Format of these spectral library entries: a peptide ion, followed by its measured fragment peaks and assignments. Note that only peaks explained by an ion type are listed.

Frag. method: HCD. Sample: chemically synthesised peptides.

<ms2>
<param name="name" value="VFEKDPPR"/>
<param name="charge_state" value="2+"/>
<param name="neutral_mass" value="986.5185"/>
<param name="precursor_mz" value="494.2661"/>
<m_z>120.081 175.119 219.149 240.134 244.129 247.144 258.144 277.118 306.676 351.214 355.162 362.193 369.224 371.198 373.171 376.187 405.212 444.732 484.251 504.281 520.239 601.298 612.346 619.308 741.388 888.457</m_z>
<y>44 52 176 48 12 136 21 20 33 26 16 73 1000 95 51 50 10 240 87 41 46 40 94 484 207 29</y>
<label>"Imm-F" "y1" "a2" "int(EK-H2O)" "b4-NH3++" "b2" "int(EK)" "int(FE)" "y5++" "y3-H2O" "int(EKD-H2O)" "y6-H2O++" "y3" "y6++" "int(EKD)" "b3" "int(FEK)" "y7++" "y4" "b4" "int(FEKD)" "b5-H2O" "y5" "b5" "y6" "y7"</label>
</ms2>
Probability: 99%